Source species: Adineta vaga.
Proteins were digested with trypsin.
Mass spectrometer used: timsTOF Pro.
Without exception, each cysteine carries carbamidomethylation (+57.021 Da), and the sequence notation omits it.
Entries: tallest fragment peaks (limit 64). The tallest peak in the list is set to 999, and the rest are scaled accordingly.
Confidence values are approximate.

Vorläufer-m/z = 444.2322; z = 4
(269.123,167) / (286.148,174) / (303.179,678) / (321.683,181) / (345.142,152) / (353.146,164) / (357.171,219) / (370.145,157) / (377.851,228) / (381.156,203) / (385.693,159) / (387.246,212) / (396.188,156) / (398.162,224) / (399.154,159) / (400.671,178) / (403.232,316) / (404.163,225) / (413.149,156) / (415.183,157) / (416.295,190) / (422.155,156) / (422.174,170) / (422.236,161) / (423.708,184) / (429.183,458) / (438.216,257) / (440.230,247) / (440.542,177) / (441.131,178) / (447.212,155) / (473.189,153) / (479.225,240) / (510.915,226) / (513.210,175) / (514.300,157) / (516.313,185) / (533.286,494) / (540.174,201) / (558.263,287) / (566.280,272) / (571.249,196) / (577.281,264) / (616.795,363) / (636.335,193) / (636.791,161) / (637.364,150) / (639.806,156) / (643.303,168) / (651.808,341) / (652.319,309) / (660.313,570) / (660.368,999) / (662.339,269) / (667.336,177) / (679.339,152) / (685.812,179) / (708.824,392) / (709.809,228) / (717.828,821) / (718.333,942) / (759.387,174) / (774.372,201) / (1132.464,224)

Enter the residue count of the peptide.
15 amino acid residues.

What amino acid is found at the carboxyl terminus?
Arginine (R)

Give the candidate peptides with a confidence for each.
LLIDSTHDARPHDQR
P(correct): 0.99
Alternative assignments: -

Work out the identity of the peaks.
{"y12(2+) iso1": 718.333, "y12(2+)": 717.828, "y2": 303.179, "y11(2+)": 660.313, "y12-H2O(2+)": 708.824, "y10(2+)": 616.795, "y11-NH3(2+)": 651.808, "y5": 652.319, "y9(2+)": 566.280, "y7(2+)": 440.230, "y9(3+)": 377.851, "y13(2+)": 774.372, "y11(3+)": 440.542, "y2-NH3": 286.148}

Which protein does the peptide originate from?
Small ribosomal subunit protein uS7 domain-containing protein (OKA104_LOCUS14023, A0A815L8D1, Adineta steineri), residues 186 to 200 (shared; other genes: 2).